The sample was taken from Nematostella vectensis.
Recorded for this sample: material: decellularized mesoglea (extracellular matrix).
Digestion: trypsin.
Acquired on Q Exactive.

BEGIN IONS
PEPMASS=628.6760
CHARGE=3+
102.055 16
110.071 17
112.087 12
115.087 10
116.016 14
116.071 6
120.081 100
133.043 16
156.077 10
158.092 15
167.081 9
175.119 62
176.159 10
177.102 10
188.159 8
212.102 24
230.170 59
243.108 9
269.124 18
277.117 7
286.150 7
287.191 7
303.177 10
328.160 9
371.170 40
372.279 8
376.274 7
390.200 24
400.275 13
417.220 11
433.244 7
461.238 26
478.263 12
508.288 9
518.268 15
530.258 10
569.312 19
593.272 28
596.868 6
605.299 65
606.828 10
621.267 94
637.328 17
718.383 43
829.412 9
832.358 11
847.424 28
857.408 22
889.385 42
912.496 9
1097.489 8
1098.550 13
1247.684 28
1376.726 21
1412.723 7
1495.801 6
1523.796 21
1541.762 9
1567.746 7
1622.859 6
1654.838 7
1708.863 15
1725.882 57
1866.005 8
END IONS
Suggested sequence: (tmt)-IESK(tmt)SEDEFVSR (prob. 0.99)
Modified residues: a TMT 6/10/11-plex tag on the N-terminus and a TMT 6/10/11-plex tag on K4; Elemental formula: C76[13C]8H136N18[15N]2O28; Calculated mass: 1883.0042 Da; Source protein: C-type lectin domain-containing protein (NEMVEDRAFT_v1g66344, A7RGE2); Position in protein: 39-50; Precursor neutral mass: 1883.006 Da
Peak annotations:
102.055	E immonium
112.087	R-NH3 immonium
120.081	F immonium
158.092	y1-NH3
175.119	y1
230.170	tag ion
508.288	y4
637.328	y5
1247.684	b7
1376.726	b8
1412.723	y10
1495.801	a9
1523.796	b9
1541.762	y11
1622.859	b10